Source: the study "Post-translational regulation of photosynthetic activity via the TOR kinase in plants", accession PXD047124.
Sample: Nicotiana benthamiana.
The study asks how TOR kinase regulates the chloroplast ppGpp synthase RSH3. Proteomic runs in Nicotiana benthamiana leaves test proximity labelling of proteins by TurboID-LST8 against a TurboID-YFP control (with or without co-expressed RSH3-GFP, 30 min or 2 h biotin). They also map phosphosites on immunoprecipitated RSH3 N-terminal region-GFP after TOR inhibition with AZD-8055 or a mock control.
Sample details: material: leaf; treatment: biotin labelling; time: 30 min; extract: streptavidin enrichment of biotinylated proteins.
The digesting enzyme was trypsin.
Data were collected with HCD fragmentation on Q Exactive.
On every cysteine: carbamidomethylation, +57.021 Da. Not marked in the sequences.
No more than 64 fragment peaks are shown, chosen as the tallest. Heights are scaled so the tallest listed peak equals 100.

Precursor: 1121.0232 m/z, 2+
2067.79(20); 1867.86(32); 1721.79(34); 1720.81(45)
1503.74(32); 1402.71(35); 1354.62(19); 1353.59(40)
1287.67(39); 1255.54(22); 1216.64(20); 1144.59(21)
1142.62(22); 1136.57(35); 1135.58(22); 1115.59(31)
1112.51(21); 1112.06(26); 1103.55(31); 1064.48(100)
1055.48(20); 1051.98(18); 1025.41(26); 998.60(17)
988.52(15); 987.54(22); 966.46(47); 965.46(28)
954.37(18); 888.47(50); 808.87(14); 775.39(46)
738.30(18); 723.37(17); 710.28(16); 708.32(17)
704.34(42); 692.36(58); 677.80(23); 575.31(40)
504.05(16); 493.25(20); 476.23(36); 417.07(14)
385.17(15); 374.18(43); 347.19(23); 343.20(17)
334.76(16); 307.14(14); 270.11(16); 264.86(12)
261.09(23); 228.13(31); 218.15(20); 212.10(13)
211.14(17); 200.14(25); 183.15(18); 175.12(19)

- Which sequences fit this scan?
  LPM[+31.9898]FGCTDATQVLAEVEEAK (0.90)

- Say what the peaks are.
  - a2, 183.15
- y2-H2O, 200.14
- b2, 211.14
- y2, 218.15
- int(QV), 228.13
- int(PM[+31.9898]), 261.09
- y3, 347.19
- b3, 374.18
- y4, 476.23
- y5, 575.31
- y6, 704.34
- b6, 738.30
- y7, 775.39
- y8, 888.47
- b8, 954.37
- y9, 987.54
- b9, 1025.41
- y19-H2O++, 1055.48
- y19++, 1064.48
- p-NH3++, 1112.51
- y10, 1115.59
- y11, 1216.64
- y12, 1287.67
- b12, 1353.59
- y13, 1402.71
- y14, 1503.74
- y16, 1720.81
- y17, 1867.86

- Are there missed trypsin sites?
  Missed sites: 0.

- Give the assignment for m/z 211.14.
  m/z 211.14 corresponds to b2, i.e. the first 2 residues (LP), charge 1+.

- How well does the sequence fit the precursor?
  That is an error of -1.0 ppm, since the calculated m/z is 1121.0243.